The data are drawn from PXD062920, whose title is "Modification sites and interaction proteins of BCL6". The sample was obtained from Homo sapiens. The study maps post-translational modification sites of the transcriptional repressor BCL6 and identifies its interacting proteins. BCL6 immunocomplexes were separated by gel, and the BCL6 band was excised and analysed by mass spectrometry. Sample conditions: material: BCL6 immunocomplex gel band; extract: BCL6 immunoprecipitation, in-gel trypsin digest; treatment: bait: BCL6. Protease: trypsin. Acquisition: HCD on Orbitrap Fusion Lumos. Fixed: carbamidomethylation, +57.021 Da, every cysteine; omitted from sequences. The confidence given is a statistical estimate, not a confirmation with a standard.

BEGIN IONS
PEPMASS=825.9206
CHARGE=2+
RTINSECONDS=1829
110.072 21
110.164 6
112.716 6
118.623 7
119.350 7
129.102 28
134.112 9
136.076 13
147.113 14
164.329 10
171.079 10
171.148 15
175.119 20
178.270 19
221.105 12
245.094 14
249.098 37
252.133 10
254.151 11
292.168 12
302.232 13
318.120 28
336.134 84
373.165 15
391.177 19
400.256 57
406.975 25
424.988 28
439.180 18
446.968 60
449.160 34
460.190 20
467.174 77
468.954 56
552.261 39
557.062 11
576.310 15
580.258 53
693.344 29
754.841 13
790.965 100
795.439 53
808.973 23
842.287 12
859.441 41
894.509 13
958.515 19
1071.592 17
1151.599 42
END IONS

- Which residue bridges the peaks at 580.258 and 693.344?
  Here the gap is 113.086, a match for leucine or isoleucine (L/I) with its residue mass of 113.084.

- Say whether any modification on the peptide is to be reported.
  Yes. Mods: cyclisation to pyroglutamate on the N-terminus and oxidation on M9.

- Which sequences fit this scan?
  {"[-17.0265]-QHSMILVPM[+15.9949]NTPGVK": "near certain"}

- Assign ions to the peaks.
  110.072 imm(H) | 129.102 y1-H2O | 147.113 y1 | 221.105 a2 | 249.098 b2 | 254.151 internal-PGV | 318.120 b3-H2O | 336.134 b3 | 400.256 y4 | 439.180 a4 | 449.160 b4-H2O | 460.190 internal-PM[+15.9949]NT | 467.174 b4 | 552.261 a5 | 580.258 b5 | 693.344 b6 | 795.439 y8-CH4SO | 859.441 y8 | 894.509 y9-CH4SO | 958.515 y9 | 1071.592 y10